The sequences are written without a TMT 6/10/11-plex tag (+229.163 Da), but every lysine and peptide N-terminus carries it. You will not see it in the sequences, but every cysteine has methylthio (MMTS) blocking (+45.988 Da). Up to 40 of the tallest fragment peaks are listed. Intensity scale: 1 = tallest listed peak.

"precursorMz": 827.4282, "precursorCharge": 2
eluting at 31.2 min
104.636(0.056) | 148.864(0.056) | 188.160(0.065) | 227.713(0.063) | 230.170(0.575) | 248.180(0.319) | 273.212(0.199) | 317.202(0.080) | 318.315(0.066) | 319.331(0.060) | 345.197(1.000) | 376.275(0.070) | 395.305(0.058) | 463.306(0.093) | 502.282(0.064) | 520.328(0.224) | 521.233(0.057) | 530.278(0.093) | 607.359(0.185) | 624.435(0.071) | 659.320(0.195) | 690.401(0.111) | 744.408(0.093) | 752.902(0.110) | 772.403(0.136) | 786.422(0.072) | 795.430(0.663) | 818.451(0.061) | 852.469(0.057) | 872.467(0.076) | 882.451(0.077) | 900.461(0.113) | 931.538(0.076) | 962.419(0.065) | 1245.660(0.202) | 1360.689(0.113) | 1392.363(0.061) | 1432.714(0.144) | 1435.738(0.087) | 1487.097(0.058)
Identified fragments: 376.28 -> y1 +K; 463.31 -> y2 +S; 520.33 -> y3 +G; 607.36 -> y4 +S; 882.45 -> y6 +QM[+15.9949]; 345.20 -> b1 +N[+0.9840]; 530.28 -> b3 +GQ; 659.32 -> b4 +E; 772.40 -> b5 +I; 900.46 -> b6 +Q; 690.40 -> y5-64; 818.45 -> y6-64; 931.54 -> y7-64; 1245.66 -> y10-64; 317.20 -> a1; 502.28 -> a3; 744.41 -> a5; 872.47 -> a6; 795.43 -> prec-64^2; 230.17 -> intact tag
Candidates:
- N[+0.9840]GQEIQM[+15.9949]SGSK, 99%
PTMs: deamidation on N1 and oxidation on M7 | Backbone bonds with an ion: 9 of 10 | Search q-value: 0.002 | Protein: Myosin-binding protein C, cardiac-type (MYBPC3, A0A5F9C885) | Position in protein: 400-410 | Species: Oryctolagus cuniculus | Observed mass: 1652.842 Da

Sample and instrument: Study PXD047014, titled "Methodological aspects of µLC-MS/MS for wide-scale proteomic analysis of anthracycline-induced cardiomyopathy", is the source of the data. The sample is from Oryctolagus cuniculus. Recorded for this sample: strain: New Zealand White; material: left ventricular myocardium; tmt channels: daunorubicin-treated and saline control, 3 animals each. Enzymatic digestion was performed using trypsin. Fragment spectra were generated by HCD and measured on Q Exactive.